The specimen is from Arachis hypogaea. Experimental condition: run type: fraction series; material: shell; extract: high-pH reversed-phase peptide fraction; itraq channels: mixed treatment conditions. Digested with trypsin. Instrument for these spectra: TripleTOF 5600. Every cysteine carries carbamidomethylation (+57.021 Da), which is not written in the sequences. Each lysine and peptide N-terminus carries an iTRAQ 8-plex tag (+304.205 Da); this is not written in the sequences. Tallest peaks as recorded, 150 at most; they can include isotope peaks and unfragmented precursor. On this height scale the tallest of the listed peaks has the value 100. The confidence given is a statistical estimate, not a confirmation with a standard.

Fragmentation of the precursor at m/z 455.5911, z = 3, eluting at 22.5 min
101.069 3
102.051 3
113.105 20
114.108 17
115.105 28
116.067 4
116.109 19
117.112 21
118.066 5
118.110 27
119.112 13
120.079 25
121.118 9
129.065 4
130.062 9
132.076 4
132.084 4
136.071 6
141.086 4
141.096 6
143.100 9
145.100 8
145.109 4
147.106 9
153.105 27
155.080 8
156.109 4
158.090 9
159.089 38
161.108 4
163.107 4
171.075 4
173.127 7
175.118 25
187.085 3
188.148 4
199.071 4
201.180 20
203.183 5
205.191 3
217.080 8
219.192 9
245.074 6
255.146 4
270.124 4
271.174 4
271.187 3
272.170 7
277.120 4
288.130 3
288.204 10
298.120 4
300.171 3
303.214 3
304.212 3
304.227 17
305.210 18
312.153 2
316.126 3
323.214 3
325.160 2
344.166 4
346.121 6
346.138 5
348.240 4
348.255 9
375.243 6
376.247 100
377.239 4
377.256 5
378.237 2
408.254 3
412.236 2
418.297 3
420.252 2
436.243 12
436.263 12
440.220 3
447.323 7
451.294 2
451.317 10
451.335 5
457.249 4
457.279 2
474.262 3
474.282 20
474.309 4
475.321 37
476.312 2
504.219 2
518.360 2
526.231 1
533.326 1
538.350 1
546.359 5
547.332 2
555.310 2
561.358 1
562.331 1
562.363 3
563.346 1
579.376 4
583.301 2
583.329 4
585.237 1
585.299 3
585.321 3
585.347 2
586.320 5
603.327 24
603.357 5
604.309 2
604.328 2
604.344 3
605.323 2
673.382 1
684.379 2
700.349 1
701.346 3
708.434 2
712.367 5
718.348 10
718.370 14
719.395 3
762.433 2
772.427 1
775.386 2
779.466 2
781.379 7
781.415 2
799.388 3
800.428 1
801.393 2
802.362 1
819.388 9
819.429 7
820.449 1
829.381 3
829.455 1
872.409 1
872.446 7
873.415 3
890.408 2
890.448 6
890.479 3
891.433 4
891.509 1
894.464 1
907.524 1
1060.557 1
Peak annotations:
ion	m/z
y1+	175.118
y2+	288.204
y3+	474.282
y4+	603.327
y5+	718.348
y6+	819.388
y7+	890.448
b1+	376.247
b2+	475.321
b3+	546.359
b5+	762.433
y1-NH3+	158.090
y2-NH3+	271.174
y3-NH3+	457.249
y4-H2O+	585.321
y5-H2O+	700.349
y6-H2O+	801.393
y6-NH3+	802.362
y7-NH3+	873.415
a1+	348.255
a2+	447.323
a3+	518.360
int(TD-H2O)	199.071
int(TD)	217.080
int(WL)	300.171
imm. W	159.089
whole tag	305.210
tag reporter	113.105
tag reporter	114.108
tag reporter	115.105
tag reporter	116.109
tag reporter	117.112
tag reporter	118.110
tag reporter	119.112
tag reporter	121.118
y4+ M+1	604.328
Likeliest peptide: AVATDEWLR, 0.99
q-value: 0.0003; From protein: NADH:ubiquinone reductase (non-electrogenic) (Ahy_A02g005816, A0A445E8H6); Species: Arachis hypogaea; Order not shown by the fragments: none